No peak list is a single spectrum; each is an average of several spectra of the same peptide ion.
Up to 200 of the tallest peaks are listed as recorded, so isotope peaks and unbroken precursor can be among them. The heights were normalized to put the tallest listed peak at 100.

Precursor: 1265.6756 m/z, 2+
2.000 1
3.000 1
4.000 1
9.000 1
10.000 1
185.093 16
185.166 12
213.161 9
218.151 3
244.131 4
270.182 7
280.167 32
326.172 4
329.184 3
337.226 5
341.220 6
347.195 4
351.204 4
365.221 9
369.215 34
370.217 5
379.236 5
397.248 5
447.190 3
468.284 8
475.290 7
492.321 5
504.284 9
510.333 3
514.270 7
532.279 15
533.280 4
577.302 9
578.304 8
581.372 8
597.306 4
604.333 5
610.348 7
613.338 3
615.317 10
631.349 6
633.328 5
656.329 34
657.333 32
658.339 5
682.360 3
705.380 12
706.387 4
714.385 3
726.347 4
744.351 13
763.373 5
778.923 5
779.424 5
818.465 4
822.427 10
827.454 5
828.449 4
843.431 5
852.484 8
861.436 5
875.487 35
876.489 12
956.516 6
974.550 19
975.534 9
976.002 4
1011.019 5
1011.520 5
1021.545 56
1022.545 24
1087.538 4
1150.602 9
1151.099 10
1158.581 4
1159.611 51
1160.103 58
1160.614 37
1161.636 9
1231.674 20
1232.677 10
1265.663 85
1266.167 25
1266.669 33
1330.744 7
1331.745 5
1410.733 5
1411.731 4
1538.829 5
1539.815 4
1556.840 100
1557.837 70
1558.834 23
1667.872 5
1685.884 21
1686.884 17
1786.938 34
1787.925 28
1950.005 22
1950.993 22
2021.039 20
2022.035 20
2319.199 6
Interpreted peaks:
1160.103,y21²⁺ iso1
1159.611,y21²⁺
1160.614,y21²⁺ iso2
875.487,y8
1786.938,y16
369.215,PSIA internal
1787.925,y16 iso1
1950.005,y17
1950.993,y17 iso1
1685.884,y15
2021.039,y18
2022.035,y18 iso1
1231.674,y11
1686.884,y15 iso1
185.093,PS internal
532.279,PSIAY internal
705.380,y6
185.166,a2
876.489,y8 iso1
1232.677,y11 iso1
1151.099,y21-H2O²⁺ iso1
1150.602,y21-H2O²⁺
213.161,b2
581.372,b6
270.182,VGL internal
1330.744,y12
475.290,y4
956.516,b9-H2O
633.328,PSIAYT internal
397.248,b4
379.236,b4-H2O
370.217,PSIA internal iso1
1011.019,y18²⁺
1011.520,y18²⁺ iso1
1667.872,y15-H2O
778.923,y14²⁺
492.321,b5-H2O
604.333,y5
779.424,y14²⁺ iso1
1331.745,y12 iso1
706.387,y6 iso1
533.280,PSIAY internal iso1
326.172,PEV internal
818.465,y7
347.195,y3
329.184,y3-H2O
682.360,PEVAWV internal
218.151,y2
510.333,b5
First choice: VIPSIAYTEPEVAWVGLTEKEAK
Estimated confidence: 99%
Close rivals: none
Modifications: none | Monoisotopic mass: 2529.3367 Da | Share of listed intensity explained: 46% | Bond coverage: 16 of 22 | Organism: Escherichia coli

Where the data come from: Source organism: Escherichia coli. The technique used to fragment the peptides was HCD.